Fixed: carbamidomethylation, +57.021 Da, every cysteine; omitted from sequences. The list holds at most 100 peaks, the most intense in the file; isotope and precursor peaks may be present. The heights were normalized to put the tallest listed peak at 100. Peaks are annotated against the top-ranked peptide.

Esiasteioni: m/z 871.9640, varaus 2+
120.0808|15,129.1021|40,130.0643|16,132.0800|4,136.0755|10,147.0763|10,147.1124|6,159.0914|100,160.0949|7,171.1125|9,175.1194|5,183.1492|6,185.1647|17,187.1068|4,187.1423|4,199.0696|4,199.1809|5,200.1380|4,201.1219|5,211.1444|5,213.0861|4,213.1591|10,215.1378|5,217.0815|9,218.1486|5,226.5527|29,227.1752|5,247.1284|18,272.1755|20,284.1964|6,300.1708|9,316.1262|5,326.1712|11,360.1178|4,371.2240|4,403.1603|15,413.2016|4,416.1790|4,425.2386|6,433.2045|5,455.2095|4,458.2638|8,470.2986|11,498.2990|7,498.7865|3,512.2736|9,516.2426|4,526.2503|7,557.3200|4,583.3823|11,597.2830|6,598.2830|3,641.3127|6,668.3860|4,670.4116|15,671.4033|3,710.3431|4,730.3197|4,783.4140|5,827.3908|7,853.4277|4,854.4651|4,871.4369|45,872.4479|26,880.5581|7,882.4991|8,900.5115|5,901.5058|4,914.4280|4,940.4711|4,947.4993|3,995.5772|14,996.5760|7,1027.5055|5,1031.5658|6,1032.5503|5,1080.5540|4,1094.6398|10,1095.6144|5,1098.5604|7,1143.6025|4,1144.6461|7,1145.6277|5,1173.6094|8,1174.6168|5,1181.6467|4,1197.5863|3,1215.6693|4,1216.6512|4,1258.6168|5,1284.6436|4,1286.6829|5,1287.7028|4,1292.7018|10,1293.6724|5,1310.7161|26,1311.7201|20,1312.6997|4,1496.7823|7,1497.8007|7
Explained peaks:
247.1284	y2
433.2045	y3
213.1591	b2
470.2986	b4
583.3823	b5
670.4116	b6
880.5581	b8
995.5772	b9
498.2990	b9++
1094.6398	b10
1310.7161	b12
1496.7823	b13
1292.7018	b12-H2O
1293.6724	b12-NH3
185.1647	a2
326.1712	internal PID
403.1603	internal SEW
413.2016	internal SPID
425.2386	internal PIDV
512.2736	internal PIDVS
516.2426	internal SEWI
641.3127	internal PIDVSE
159.0914	immonium W
160.0949	immonium W 13C
996.5760	b9 13C
1311.7201	b12 13C
Best match: LVKEISPIDVSEWID (0.99)
Mods: none; Calculated mass: 1741.9138 Da; Precursor error: -0.2 ppm; Matched intensity: 40%; Cleavages seen: 9 of 14; Species: Fervidobacterium pennivorans; Measured neutral mass: 1741.913 Da; Cleavage: one end was not made by the enzyme; Order not fixed by the main ion series: L1-V2, K3-E4, P7-I8, S11-E12, I14-D15

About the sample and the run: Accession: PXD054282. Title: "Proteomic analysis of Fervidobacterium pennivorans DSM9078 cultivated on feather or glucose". Sample from Fervidobacterium pennivorans DSM 9078. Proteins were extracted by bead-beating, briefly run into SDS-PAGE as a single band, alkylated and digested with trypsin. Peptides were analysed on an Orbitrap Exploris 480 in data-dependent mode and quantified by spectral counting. Experimental condition: strain: DSM 9078; genome: CP003260. The peptides come from proteins digested with trypsin. These spectra were measured on Orbitrap Exploris 480.